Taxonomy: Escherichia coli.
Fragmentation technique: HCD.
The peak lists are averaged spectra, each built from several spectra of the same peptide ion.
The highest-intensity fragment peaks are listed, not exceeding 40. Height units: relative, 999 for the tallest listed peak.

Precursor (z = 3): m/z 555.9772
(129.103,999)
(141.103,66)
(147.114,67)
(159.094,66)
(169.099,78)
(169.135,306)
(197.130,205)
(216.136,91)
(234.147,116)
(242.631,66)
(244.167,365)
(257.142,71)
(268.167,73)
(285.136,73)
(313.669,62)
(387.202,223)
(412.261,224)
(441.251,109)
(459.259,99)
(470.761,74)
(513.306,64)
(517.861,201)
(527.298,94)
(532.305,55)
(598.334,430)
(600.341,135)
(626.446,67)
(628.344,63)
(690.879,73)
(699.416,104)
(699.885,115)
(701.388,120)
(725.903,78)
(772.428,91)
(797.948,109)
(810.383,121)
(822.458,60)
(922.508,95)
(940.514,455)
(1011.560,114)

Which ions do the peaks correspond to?
147.114 y(1) | 244.167 y(2) | 412.261 y(4) | 513.306 y(5) | 600.341 y(6) | 701.388 y(7) | 772.428 y(8) | 940.514 y(10) | 470.761 y(10)²⁺ | 1011.560 y(11) | 699.885 y(15)²⁺ | 797.948 y(17)²⁺ | 532.305 y(17)³⁺ | 169.099 b(2) | 268.167 b(3) | 129.103 y(1)-H2O | 922.508 y(10)-H2O | 690.879 y(15)-H2O²⁺ | 141.103 a(2)

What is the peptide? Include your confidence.
1. APVASTKAPAATSTPAPK (99%)